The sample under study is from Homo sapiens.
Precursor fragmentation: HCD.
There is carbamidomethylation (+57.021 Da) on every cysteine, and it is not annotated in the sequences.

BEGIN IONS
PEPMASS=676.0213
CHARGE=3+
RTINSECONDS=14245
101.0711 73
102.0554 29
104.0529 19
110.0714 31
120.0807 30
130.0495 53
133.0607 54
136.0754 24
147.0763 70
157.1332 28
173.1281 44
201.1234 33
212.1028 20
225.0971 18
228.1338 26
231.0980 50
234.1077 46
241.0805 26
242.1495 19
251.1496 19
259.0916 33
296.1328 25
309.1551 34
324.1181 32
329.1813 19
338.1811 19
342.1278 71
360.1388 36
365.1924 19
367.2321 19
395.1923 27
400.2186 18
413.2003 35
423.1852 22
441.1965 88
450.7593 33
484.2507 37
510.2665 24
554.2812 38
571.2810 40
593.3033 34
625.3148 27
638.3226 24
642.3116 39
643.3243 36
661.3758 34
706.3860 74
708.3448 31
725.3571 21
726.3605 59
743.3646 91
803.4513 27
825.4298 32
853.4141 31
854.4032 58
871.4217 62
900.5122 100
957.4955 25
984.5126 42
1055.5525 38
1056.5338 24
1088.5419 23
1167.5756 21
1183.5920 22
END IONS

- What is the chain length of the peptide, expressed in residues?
  The peptide is 19 residues long.

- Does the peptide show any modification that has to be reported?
  No reportable modification.

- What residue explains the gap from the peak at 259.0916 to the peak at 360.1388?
  A gap of 101.0472 fits threonine (T), residue mass 101.0477.

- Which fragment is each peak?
  101.0711 [Q immonium] | 102.0554 [a1] | 110.0714 [H immonium] | 130.0495 [y1-NH3] | 147.0763 [y1] | 173.1281 [internal TV-CO] | 201.1234 [internal TV] | 225.0971 [internal SH] | 228.1338 [internal VQ] | 231.0980 [a2] | 234.1077 [y2] | 241.0805 [b2-H2O] | 242.1495 [internal LQ] | 251.1496 [internal HL] | 259.0916 [b2] | 296.1328 [internal ASH] | 329.1813 [y3-H2O] | 338.1811 [internal SHL] | 342.1278 [b3-H2O] | 360.1388 [b3] | 400.2186 [internal ATVQ] | 441.1965 [b4-H2O] | 484.2507 [y4] | 554.2812 [b5-H2O] | 571.2810 [y5] | 625.3148 [b6-H2O] | 642.3116 [y6] | 643.3243 [b6] | 725.3571 [y7-H2O] | 726.3605 [b7-H2O] | 743.3646 [y7] | 825.4298 [b8-H2O] | 853.4141 [y8-H2O] | 854.4032 [y8-NH3] | 871.4217 [y8] | 984.5126 [y9] | 1055.5525 [y10] | 1183.5920 [y11]

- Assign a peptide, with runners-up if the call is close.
  * EETVLATVQALQTASHLSQ: confident, 99%

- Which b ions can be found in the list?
  b2, b3 and b6.

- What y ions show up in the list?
  y1, y2, y4, y5, y6, y7, y8, y9, y10 and y11.